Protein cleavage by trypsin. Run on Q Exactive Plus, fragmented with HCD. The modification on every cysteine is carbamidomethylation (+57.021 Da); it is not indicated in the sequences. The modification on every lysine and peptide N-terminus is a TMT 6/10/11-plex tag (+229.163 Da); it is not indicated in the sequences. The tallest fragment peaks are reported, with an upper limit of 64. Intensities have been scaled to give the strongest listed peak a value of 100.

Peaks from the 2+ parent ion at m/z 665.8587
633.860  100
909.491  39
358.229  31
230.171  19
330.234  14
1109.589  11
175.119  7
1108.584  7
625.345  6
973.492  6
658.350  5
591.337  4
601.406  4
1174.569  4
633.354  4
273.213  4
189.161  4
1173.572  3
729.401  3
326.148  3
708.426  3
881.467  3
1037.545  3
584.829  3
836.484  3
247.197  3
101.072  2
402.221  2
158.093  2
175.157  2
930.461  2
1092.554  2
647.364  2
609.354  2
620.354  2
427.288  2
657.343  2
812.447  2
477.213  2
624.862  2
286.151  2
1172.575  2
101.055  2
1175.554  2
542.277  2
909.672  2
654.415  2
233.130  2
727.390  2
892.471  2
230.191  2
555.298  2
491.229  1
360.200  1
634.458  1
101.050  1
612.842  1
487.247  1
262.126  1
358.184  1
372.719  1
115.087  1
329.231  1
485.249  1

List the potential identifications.
QPM[+15.9949]AVQAGQR 0.99

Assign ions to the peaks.
101.072 [immonium Q] | 158.093 [y1-NH3] | 175.119 [y1] | 230.171 [tag ion] | 286.151 [y2-NH3] | 330.234 [a1] | 358.229 [b1] | 360.200 [y3] | 427.288 [a2] | 487.247 [y9(2+)] | 542.277 [y5-NH3] | 609.354 [b4-CH4SO] | 633.860 [prec-CH4SO(2+)] | 657.343 [prec-NH3(2+)] | 708.426 [b5-CH4SO] | 729.401 [y7] | 836.484 [b6-CH4SO] | 909.491 [y9-CH4SO] | 973.492 [y9]

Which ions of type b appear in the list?
b1.

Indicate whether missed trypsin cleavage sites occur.
The peptide contains none.